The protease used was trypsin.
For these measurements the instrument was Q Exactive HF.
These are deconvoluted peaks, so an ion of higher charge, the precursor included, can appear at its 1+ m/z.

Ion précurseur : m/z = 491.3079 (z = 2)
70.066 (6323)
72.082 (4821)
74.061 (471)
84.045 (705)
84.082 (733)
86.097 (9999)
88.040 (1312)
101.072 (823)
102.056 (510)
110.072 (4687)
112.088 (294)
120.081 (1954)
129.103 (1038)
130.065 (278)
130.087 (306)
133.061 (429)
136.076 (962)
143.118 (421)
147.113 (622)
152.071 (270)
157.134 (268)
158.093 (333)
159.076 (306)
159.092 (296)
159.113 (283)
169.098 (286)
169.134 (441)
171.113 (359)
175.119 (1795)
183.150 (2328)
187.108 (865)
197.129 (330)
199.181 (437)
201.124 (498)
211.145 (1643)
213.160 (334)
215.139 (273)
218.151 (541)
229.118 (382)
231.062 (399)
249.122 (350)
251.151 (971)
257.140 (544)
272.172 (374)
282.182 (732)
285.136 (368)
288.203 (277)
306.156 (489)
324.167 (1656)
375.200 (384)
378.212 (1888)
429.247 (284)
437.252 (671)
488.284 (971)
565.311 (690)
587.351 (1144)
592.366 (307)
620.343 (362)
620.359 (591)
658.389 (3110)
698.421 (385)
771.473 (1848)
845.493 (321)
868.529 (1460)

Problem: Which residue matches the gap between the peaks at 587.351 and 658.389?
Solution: The gap equals 71.038 and corresponds to alanine (A), which has a residue mass of 71.037.

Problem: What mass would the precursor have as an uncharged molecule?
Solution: By the relation M = (m/z − 1.00728) × 2, M is 980.601 Da.

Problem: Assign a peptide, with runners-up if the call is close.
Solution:
- LPLAVIAER (near certain, 99%)

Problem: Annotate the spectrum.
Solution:
  175.119 y(1)
  375.200 y(3)
  488.284 y(4)
  587.351 y(5)
  658.389 y(6)
  771.473 y(7)
  868.529 y(8)
  211.145 b(2)
  158.093 y(1)-17
  183.150 a(2)
  143.118 int(AV-28)
  171.113 int(AV)
  213.160 int(VI)
  282.182 int(PLA)
  70.066 imm. P
  72.082 imm. V
  84.045 imm. E-18
  86.097 imm. L/I
  102.056 imm. E
  112.088 imm. R-17

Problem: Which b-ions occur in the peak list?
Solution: b2.

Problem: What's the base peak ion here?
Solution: You are looking at imm. L/I at m/z 86.097, which corresponds to the immonium ion of leucine or isoleucine.

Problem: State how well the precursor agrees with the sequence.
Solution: The expected m/z is 491.3082, making the error -0.6 ppm.